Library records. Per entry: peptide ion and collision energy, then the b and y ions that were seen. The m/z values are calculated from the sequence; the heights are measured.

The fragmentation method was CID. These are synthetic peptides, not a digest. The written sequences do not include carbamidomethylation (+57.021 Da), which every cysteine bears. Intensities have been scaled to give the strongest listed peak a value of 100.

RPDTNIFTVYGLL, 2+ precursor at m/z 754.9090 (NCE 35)
245.19 1 y2
302.21 2 y3
465.27 12 y4
522.78 3 b9^2
564.34 3 y5
604.31 9 b10^2
632.82 31 b11^2
665.39 5 y6
689.36 100 b12^2
697.36 9 b6
812.46 5 y7
844.43 7 b7
945.48 5 b8
1044.55 24 b9
1207.61 9 b10
1264.63 10 b11

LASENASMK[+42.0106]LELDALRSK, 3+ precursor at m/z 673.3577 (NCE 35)
716.90 10 y12^2
752.41 9 y13^2
809.44 20 y14^2
873.96 10 y15^2
917.47 100 y16^2
952.99 18 y17^2

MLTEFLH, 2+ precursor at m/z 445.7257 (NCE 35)
156.08 2 y1
245.13 34 b2
269.16 2 y2
323.66 2 y5^2
346.18 5 b3
380.21 1 y6^2
416.23 5 y3
475.22 1 b4
545.27 8 y4
646.32 100 y5
759.40 12 y6